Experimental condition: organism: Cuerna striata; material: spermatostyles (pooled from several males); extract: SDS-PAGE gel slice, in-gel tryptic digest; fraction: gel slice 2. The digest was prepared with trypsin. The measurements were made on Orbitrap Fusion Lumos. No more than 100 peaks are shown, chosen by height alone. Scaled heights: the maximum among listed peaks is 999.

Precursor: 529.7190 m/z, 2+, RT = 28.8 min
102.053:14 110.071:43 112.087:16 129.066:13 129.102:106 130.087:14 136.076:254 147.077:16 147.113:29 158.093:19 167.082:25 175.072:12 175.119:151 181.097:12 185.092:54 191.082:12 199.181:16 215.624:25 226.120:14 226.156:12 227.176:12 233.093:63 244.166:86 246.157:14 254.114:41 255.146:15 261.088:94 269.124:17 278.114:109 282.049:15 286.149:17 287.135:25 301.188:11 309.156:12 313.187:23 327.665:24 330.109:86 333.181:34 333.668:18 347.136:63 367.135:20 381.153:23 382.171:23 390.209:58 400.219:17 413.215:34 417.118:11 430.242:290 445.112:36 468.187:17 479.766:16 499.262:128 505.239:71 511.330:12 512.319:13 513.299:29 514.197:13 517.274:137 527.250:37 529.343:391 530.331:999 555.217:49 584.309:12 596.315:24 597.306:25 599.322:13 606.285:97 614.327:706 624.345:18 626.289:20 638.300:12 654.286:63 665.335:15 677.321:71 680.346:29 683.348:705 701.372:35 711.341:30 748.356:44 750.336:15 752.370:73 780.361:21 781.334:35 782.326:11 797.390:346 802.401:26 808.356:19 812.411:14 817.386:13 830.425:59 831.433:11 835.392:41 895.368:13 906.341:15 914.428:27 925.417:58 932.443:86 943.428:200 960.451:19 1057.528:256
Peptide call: YNS(+79.97)PSPSAR
Est. probability: 0.99
Modifications: phosphorylation on S3
Formula: C41H64N13O18P
Precursor error: +0.4 ppm
Intensity explained: 45%
Cleavages seen: 7 of 8
Protein: Uncharacterized protein (g.37650, A0A1B6GP07)
Protein positions: 164-172
Precursor neutral mass: 1057.423 Da
Interpreted peaks:
m/z 112.087: R-NH3 immonium
m/z 136.076: Y immonium
m/z 158.093: y(1)-NH3
m/z 167.082: int(PS-H2O)
m/z 175.119: y(1)
m/z 185.092: int(PS)
m/z 215.624: y(4)++
m/z 246.157: y(2)
m/z 261.088: b(2)-NH3
m/z 278.114: b(2)
m/z 282.049: int(NS(+79.97))
m/z 347.136: b(3)-H3PO4
m/z 413.215: y(4)-NH3
m/z 417.118: a(3)
m/z 430.242: y(4)
m/z 445.112: b(3)
m/z 499.262: y(5)-H2O
m/z 517.274: y(5)
m/z 596.315: y(6)-H2O
m/z 597.306: y(6)-NH3
m/z 614.327: y(6)
m/z 683.348: y(7)-H3PO4
m/z 797.390: y(8)-H3PO4
m/z 895.368: y(8)